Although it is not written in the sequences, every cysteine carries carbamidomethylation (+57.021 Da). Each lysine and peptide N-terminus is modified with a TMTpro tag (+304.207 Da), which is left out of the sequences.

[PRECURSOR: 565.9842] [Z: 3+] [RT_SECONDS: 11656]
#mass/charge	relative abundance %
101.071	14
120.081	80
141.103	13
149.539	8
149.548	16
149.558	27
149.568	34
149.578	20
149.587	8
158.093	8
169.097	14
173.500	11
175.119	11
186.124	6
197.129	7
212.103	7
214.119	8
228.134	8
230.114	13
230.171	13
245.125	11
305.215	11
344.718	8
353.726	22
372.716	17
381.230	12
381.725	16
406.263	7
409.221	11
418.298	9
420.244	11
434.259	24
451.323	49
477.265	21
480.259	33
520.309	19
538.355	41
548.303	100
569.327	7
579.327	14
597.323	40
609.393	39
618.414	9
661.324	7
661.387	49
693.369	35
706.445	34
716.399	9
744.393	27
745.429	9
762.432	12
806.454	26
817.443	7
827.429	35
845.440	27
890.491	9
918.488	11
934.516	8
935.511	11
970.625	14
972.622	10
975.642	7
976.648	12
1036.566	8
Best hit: DGALTQLNVAFSR (0.99)
Formula: C68[13C]7H123N19[15N]2O23 | Monoisotopic mass: 1694.9276 Da | Precursor mass error: +1.9 ppm | From protein: NADPH--cytochrome P450 reductase (Por, P37040) | Residues: 585-597 | Protein's organism: Mus musculus | Precursor neutral mass: 1694.931 Da | Order not fixed by the main ion series: F11-S12
Annotation: imm. Q 101.071 | imm. F 120.081 | y1-NH3 158.093 | y1 175.119 | y2-NH3 245.125 | cleaved tag 305.215 | y3 409.221 | b1 420.244 | b2 477.265 | y4 480.259 | a3 520.309 | b3 548.303 | y5 579.327 | b4 661.387 | y6 693.369 | b5 762.432 | y7 806.454 | b6 890.491 | y8 934.516
Another precursor seems to contribute: EYFTFPASK (3+, m/z 566.65): y1 451.323 | y2 538.355 | b2 597.323 | y3 609.393 | y4 706.445 | b3 744.393 | b4 845.440

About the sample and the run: The specimen is from Mus musculus. The peptides result from digestion with trypsin. Peptides were fragmented with HCD and the spectra were recorded on Orbitrap Fusion.